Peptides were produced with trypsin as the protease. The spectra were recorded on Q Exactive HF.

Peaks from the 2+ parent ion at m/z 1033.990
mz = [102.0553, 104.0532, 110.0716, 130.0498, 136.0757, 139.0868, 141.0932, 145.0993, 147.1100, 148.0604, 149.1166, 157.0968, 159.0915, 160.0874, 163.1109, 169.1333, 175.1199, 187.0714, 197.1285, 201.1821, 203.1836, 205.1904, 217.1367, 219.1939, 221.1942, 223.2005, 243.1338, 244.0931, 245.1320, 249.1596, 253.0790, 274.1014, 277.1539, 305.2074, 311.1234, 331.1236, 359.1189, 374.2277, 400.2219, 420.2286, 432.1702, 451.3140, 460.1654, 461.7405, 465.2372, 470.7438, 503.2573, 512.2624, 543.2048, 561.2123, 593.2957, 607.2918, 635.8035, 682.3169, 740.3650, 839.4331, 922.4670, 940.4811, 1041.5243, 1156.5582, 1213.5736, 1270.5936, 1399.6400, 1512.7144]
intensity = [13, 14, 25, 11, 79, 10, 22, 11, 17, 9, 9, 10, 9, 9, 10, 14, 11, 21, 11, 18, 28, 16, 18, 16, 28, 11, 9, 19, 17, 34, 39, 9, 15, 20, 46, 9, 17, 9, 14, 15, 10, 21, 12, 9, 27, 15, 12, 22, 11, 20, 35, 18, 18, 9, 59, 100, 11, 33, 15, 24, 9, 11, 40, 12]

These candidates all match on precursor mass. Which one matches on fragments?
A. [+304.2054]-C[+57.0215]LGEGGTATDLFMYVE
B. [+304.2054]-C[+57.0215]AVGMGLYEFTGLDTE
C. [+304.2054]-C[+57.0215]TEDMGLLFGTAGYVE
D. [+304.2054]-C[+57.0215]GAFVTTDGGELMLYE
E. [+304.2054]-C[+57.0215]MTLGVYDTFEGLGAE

D
Match counts for b and y ions: 2 for A, 3 for B, 2 for C, 13 for D and 2 for E.

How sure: 99%
Matched peaks: 102.0553 imm. E | 104.0532 imm. M | 130.0498 y1-H2O | 136.0757 imm. Y | 148.0604 y1 | 187.0714 internal GE | 217.1367 internal LM-CO | 243.1338 internal EL | 244.0931 internal GGE | 245.1320 internal LM | 249.1596 internal LY-CO | 274.1014 internal TDG | 277.1539 internal LY | 311.1234 y2 | 331.1236 internal TDGG | 359.1189 internal DGGE | 465.2372 b1 | 593.2957 b3 | 740.3650 b4 | 839.4331 b5 | 922.4670 b6-H2O | 940.4811 b6 | 1041.5243 b7 | 1156.5582 b8 | 1213.5736 b9 | 1270.5936 b10 | 1399.6400 b11 | 1512.7144 b12